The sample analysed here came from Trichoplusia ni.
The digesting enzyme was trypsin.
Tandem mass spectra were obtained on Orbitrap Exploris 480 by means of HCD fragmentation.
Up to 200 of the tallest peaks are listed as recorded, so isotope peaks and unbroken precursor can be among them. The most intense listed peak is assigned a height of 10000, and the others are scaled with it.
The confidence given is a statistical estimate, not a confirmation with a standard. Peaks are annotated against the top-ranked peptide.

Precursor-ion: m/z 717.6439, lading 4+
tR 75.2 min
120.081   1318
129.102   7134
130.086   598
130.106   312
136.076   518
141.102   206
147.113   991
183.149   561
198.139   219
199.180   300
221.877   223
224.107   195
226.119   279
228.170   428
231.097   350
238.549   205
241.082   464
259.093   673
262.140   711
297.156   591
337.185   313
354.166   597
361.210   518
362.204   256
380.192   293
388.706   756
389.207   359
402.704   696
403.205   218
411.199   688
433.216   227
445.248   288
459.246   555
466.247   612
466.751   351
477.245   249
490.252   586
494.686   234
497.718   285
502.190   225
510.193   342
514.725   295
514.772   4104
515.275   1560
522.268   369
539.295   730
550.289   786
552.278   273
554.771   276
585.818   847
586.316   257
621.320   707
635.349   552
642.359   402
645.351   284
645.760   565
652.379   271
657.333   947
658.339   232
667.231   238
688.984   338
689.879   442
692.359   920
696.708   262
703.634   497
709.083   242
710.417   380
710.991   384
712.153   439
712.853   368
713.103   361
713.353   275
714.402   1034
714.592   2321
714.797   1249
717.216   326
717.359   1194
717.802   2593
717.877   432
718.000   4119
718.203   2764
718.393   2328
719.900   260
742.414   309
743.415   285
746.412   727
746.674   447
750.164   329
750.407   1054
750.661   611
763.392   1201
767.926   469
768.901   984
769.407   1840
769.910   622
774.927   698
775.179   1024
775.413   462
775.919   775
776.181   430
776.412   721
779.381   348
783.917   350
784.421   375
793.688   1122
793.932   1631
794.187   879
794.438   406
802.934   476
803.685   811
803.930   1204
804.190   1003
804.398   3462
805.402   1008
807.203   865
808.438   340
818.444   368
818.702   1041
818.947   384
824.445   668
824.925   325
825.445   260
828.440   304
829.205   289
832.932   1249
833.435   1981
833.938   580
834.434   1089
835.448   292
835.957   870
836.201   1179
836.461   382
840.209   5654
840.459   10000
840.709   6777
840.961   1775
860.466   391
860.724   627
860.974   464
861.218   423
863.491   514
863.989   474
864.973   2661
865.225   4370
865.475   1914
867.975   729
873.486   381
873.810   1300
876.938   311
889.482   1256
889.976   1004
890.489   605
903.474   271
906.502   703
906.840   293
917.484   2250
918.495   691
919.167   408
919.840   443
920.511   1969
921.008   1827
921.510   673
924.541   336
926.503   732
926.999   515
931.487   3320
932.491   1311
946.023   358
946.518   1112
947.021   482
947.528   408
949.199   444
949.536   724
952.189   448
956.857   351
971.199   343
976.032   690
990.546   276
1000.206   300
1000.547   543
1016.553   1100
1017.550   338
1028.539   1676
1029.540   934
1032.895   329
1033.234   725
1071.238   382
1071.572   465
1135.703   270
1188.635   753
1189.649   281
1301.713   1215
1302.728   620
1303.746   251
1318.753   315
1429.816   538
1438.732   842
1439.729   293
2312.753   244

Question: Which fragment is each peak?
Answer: 147.113 y1 +K, 362.204 y3 +NT, 550.289 y5 +ST, 621.320 y6 +A, 692.359 y7 +A, 763.392 y8 +A, 931.487 y10 +PA, 466.247 y10 2+, 1028.539 y11 +P, 514.772 y11 2+, 1438.732 y15, 783.917 y16 2+ +K, 840.459 y17 2+ +I, 926.503 y19 2+ +TA, 976.032 y20 2+ +V, 657.333 b6, 804.398 b7 +F, 402.704 b7 2+, 917.484 b8 +I, 459.246 b8 2+, 1016.553 b9 +V, 1188.635 b11 +TA, 1301.713 b12 +I, 1429.816 b13 +K, 863.491 b16 2+ +PAQ, 920.511 b17 2+ +N, 129.102 y1-H2O, 130.086 y1-NH3, 585.818 b11-H2O 2+, 642.359 b12-H2O 2+, 297.156 internal PAQ, 337.185 internal PPAA, 380.192 internal NPPA, 411.199 internal PAQN, 120.081 immonium F, 130.106 y1-H2O isotope, 403.205 b7 2+ isotope, 466.751 y10 2+ isotope, 515.275 y11 2+ isotope, 586.316 b11-H2O 2+ isotope, 658.339 b6 isotope, 784.421 y16 2+ isotope, 805.402 b7 isotope, 840.961 y17 2+ isotope, 863.989 b16 2+ isotope, 918.495 b8 isotope, 921.008 b17 2+ isotope, 921.510 b17 2+ 2nd isotope, 926.999 y19 2+ isotope, 932.491 y10 isotope, 1017.550 b9 isotope, 1029.540 y11 isotope, 1439.729 y15 isotope

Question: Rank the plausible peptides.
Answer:
1. SIRDANFIVTAIKPAQNPPAAAASTNTK [90%]

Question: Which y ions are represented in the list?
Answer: y1, y3, y5, y6, y7, y8, y10, y11, y15, y16, y17, y19 and y20.

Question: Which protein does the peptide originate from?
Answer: Ice-structuring glycoprotein-like isoform X1 (LOC113507722, A0A7E5WZZ1), residues 98 to 125.